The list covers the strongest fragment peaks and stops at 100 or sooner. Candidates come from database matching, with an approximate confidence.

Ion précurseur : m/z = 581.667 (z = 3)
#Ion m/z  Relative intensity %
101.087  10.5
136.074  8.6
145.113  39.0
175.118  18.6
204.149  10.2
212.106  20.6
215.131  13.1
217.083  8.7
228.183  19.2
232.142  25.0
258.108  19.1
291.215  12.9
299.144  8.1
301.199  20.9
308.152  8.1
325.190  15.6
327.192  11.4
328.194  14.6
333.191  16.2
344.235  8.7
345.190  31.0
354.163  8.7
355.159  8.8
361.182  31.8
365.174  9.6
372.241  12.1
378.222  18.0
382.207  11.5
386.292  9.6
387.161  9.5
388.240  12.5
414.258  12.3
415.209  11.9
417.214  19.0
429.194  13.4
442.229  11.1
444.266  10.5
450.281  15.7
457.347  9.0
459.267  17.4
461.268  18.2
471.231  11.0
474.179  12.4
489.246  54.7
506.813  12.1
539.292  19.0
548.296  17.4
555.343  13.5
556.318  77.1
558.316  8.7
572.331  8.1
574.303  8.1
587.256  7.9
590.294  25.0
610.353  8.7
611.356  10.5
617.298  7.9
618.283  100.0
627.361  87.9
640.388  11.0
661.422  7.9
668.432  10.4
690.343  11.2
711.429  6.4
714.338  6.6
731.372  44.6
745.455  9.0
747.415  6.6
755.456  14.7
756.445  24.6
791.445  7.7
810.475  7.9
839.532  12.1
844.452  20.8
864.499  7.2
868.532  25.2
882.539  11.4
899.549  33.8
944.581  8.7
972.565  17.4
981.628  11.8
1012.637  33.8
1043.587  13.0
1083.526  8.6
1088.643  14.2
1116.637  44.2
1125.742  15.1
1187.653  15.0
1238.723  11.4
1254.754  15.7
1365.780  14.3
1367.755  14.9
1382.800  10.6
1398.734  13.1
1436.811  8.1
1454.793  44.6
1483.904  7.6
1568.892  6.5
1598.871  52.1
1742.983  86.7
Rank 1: [+144.1021]-SEQELLK[+144.1021]APNLGR
Confidence: high, 99%
Other contenders: none close
Mods: an iTRAQ 4-plex tag on the N-terminus and an iTRAQ 4-plex tag on K7
Calculated monoisotopic mass: 1741.9930 Da
Matched intensity: 44%
Backbone bonds with an ion: 11 of 12
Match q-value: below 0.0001
Peaks accounted for:
y1	175.118
y4	459.267
y5	556.318
y6	627.361
y7	899.549
y7++	450.281
y8	1012.637
y9	1125.742
y10	1254.754
y11	1382.800
b1	232.142
b2	361.182
b3	489.246
b4	618.283
b5	731.372
b6	844.452
b7	1116.637
b11++	756.445
b12	1568.892
y3-NH3	328.194
y5-NH3	539.292
y7-NH3	882.539
y11-NH3	1365.780
b3-H2O	471.231
b5-NH3	714.338
a1	204.149
a2	333.191
internal EQ	258.108
internal PNLG	382.207

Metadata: Sampled organism(s): Acidithiobacillus ferrooxidans ATCC 53993. Peptides were produced with trypsin as the protease. The mass spectrometer used for acquisition was TripleTOF 5600.